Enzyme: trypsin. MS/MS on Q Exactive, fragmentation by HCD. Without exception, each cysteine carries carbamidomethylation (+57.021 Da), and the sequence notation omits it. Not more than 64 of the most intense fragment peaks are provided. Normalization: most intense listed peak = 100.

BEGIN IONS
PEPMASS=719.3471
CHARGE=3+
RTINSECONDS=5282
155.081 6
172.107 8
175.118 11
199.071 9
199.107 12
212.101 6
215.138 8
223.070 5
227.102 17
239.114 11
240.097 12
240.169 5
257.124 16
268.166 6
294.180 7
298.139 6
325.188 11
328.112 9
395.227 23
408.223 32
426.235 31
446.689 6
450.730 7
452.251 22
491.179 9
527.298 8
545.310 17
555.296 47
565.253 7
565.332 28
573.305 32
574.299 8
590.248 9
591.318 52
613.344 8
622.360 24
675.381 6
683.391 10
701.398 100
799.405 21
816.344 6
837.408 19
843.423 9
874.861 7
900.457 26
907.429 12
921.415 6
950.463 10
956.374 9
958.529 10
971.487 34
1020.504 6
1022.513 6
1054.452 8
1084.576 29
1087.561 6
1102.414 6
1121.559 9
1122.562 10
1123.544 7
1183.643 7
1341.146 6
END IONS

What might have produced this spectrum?
1) QQPEPDDYVIATGETHTVR (99%)

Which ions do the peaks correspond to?
971.49,y9
1084.58,y10
900.46,y8
799.41,y7
837.41,y15²⁺
257.12,b2
240.10,b2-NH3
239.11,b2-H2O
175.12,y1
950.46,y17²⁺
590.25,int. PDDYV
328.11,int. PDD
491.18,int. PDDY
956.37,b8-NH3
1054.45,b9-H2O
613.34,y5
450.73,y8²⁺
1183.64,y11